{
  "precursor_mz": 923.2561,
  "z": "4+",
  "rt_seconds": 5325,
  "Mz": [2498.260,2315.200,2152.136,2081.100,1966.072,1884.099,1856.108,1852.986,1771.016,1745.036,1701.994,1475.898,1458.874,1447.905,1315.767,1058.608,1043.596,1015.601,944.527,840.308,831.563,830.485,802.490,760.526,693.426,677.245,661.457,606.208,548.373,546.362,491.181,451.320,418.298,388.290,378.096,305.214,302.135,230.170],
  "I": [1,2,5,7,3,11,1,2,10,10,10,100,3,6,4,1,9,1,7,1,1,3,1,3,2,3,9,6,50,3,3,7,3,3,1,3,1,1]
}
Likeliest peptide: [TMTpro]-IQFHNVK[TMTpro]PEC[Trioxidation]LDAYNSLTEAVLPK[TMTpro] [good, 90%]
Chemical formula: C147[13C]21H268N34[15N]6O49S; Calculated monoisotopic mass: 3688.9956 Da; Precursor mass error: -0.1 ppm; Share of listed intensity explained: 86%; Cleavages seen: 18 of 23; Protein: Nipsnap homolog 1 (Nipsnap1, A0A8I6ALY8); Observed mass: 3688.995 Da; Residues the ladder does not order: P8-E9, N15-E19
Identified fragments: 451.320 = y1, 548.373 = y2, 661.457 = y3, 760.526 = y4, 831.563 = y5, 418.298 = b1, 546.362 = b2, 693.426 = b3, 830.485 = b4, 944.527 = b5, 1043.596 = b6, 1475.898 = b7, 1701.994 = b9, 1852.986 = b10, 1966.072 = b11, 2081.100 = b12, 2152.136 = b13, 2315.200 = b14, 1458.874 = b7-NH3, 2498.260 = b16-H2O, 802.490 = a4, 1015.601 = a6, 1447.905 = a7, 302.135 = TEA internal, 378.096 = PEC[Trioxidation] internal, 491.181 = PEC[Trioxidation]L internal, 606.208 = PEC[Trioxidation]LD internal, 677.245 = PEC[Trioxidation]LDA internal, 305.214 = intact tag

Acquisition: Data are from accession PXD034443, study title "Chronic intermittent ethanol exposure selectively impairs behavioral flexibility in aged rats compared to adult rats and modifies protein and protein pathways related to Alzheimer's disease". The specimen is from Rattus norvegicus. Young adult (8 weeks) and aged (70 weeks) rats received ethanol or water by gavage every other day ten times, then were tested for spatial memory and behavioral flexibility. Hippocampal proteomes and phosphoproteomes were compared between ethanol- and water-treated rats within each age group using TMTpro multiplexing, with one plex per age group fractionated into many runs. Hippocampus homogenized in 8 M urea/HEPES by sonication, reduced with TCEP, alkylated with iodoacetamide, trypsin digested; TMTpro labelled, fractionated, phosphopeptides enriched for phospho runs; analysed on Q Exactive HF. Experimental condition: material: hippocampus; time: aged (70 weeks old at start); tmt mix: ethanol gavage and water gavage rats; fraction: 8. Proteolysis: trypsin. What were the spectra measured on? Q Exactive HF.